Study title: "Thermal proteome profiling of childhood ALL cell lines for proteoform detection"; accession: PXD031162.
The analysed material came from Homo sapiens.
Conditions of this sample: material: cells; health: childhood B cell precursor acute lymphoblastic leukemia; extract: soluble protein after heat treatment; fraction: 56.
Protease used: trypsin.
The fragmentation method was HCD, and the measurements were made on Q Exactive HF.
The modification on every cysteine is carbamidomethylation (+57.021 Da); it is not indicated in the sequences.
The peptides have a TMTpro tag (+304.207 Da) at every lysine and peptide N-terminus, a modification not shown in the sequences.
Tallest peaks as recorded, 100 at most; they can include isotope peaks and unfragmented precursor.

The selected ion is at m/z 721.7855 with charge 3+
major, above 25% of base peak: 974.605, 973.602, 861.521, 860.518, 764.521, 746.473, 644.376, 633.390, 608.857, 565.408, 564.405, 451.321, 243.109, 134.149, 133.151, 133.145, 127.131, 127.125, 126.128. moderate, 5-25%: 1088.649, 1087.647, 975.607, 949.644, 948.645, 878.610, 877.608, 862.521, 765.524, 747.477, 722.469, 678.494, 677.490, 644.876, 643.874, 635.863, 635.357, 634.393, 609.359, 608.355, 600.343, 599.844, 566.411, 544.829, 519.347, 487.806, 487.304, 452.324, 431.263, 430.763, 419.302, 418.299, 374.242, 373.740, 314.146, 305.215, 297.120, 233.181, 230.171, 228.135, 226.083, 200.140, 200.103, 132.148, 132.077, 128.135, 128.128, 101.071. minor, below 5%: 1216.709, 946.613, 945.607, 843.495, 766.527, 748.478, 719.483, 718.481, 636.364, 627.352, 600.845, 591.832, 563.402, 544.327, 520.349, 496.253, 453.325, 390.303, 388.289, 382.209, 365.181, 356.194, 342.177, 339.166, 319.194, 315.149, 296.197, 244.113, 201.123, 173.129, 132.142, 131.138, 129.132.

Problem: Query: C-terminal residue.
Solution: Lysine, i.e. K.

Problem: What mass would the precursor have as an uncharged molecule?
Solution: That works out to 2162.335 Da: (m/z − 1.00728) × 3.

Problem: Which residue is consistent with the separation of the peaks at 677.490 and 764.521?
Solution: The difference is 87.031, which corresponds to serine (S), residue mass 87.032.

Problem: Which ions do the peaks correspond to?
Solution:
ion	m/z
y1 +K	451.321
y2 +L	564.405
y3 +I	677.490
y4 +S	764.521
y5 +L	877.608
y6 +A	948.645
b1 +I	418.299
b2 +T	519.347
b3 +N	633.390
b4 +I	746.473
b5 +N	860.518
b6 +I	973.602
b7 +N	1087.647
b5-NH3	843.495
a1	390.303
a4	718.481
a6	945.607
LS-CO internal	173.129
QA internal	200.103
NI-CO internal	200.140
LS internal	201.123
NI internal	228.135
NQ internal	243.109
NQA internal	314.146
NIN internal	342.177
INQ internal	356.194
imm. Q	101.071
tag ion	305.215
reporter	126.128
reporter	127.125
reporter	127.131
reporter	128.128
reporter	128.135
reporter	129.132
reporter	131.138
reporter	132.142
reporter	132.148
reporter	133.145
reporter	133.151
reporter	134.149
NQ internal+i	244.113
NQA internal+i	315.149
b1+i	419.302
y1+i	452.324
y1+2i	453.325
b2+i	520.349
y2+i	565.408
y2+2i	566.411
b3+i	634.393
y3+i	678.494
a4+i	719.483
b4+i	747.477
b4+2i	748.478
y4+i	765.524
y4+2i	766.527
b5+i	861.521
b5+2i	862.521
y5+i	878.610
y6+i	949.644
b6+i	974.605
b6+2i	975.607

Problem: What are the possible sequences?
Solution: {"ITNININQALSILK": 0.99}

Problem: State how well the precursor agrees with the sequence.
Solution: The m/z should be 721.7834 in theory, so the error is +2.9 ppm.

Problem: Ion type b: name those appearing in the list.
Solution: b1, b2, b3, b4, b5, b6 and b7.